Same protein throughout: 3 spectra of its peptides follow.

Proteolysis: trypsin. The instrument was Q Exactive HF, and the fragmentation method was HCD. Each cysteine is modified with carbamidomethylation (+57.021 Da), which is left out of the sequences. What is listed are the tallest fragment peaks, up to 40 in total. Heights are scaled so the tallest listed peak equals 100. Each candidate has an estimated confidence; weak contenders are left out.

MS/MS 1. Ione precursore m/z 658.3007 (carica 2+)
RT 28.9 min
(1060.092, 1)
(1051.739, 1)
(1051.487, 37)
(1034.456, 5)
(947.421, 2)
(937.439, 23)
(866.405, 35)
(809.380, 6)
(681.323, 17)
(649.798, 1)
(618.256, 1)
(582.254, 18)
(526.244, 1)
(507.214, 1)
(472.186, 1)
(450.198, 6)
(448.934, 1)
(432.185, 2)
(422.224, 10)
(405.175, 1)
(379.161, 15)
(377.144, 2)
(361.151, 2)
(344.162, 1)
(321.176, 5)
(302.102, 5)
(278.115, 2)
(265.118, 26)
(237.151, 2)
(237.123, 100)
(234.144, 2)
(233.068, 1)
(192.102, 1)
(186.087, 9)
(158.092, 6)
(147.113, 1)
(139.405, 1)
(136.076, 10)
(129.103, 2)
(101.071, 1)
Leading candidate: TYNAGQVCTSSK
Certainty: 0.99
Peak assignments:
101.071  immonium Q
129.103  y1-H2O
136.076  immonium Y
147.113  y1
158.092  internal NA-CO
186.087  internal NA
234.144  y2
237.123  a2
265.118  b2
278.115  internal YN
321.176  y3
361.151  b3-H2O
379.161  b3
422.224  y4
432.185  b4-H2O
450.198  b4
507.214  b5
526.244  y10 2+
582.254  y5
618.256  b6-NH3
681.323  y6
809.380  y7
866.405  y8
937.439  y9
1034.456  y10-NH3
1051.487  y10

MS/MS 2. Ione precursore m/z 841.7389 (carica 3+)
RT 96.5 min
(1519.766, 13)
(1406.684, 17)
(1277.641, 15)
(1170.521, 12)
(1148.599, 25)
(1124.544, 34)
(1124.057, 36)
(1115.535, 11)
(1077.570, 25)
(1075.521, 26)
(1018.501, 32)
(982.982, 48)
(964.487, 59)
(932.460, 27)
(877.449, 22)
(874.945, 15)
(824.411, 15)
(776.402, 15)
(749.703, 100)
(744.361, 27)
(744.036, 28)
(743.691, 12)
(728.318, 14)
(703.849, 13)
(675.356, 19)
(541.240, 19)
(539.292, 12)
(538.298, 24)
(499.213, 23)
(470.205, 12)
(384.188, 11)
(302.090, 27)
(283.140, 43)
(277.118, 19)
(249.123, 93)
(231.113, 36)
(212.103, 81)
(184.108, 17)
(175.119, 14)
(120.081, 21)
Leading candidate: EFPNATDTQIEEALSTTHSLYR
Certainty: 0.99
Peak assignments:
120.081  immonium F
175.119  y1
184.108  internal PN-CO
212.103  internal PN
249.123  a2
277.118  b2
283.140  internal PNA
384.188  internal PNAT
470.205  b4-H2O
499.213  internal PNATD
538.298  y4
539.292  y9 2+
541.240  b5-H2O
675.356  y5
703.849  y12 2+
749.703  y20 3+
776.402  y6
824.411  y14 2+
874.945  y15 2+
877.449  y7
932.460  y16 2+
964.487  y8
982.982  y17 2+
1018.501  y18 2+
1075.521  y19 2+
1077.570  y9
1115.535  y20-NH3 2+
1124.057  y20 2+
1148.599  y10
1277.641  y11
1406.684  y12
1519.766  y13

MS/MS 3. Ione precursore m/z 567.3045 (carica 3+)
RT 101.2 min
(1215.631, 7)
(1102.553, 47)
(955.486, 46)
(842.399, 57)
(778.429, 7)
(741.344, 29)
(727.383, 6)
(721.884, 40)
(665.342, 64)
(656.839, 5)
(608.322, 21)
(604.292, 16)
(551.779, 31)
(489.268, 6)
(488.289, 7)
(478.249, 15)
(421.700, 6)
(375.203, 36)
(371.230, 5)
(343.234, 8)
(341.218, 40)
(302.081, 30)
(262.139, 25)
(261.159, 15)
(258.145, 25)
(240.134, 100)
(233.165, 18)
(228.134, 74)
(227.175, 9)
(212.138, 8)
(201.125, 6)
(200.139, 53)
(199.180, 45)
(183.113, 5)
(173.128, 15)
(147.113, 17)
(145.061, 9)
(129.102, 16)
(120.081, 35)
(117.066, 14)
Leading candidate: GSLINLFLTHDQVDK
Certainty: 0.99
Peak assignments:
117.066  a2
120.081  immonium F
129.102  y1-H2O
145.061  b2
147.113  y1
173.128  internal SL-CO
183.113  internal SL-H2O
199.180  internal LI-CO
200.139  internal IN-CO
201.125  internal SL
227.175  internal LI
228.134  internal IN
233.165  internal LF-CO
240.134  b3-H2O
258.145  b3
261.159  internal LF
262.139  y2
341.218  internal LIN
343.234  a4
371.230  b4
375.203  internal NLF
421.700  y7 2+
478.249  y8 2+
488.289  internal INLF
489.268  y4
551.779  y9 2+
604.292  y5
608.322  y10 2+
656.839  y11-NH3 2+
665.342  y11 2+
721.884  y12 2+
741.344  y6
778.429  y13 2+
842.399  y7
955.486  y8
1102.553  y9
1215.631  y10

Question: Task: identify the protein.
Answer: Succinate-semialdehyde dehydrogenase (BSQ49_00475, A0A3S6QRG7, Liquorilactobacillus hordei).

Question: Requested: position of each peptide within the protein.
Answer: EFPNATDTQIEEALSTTHSLYR (16-37), GSLINLFLTHDQVDK (178-192), TYNAGQVCTSSK (255-266).

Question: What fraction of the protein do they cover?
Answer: The coverage comes to 49 of 467 residues, or 10%.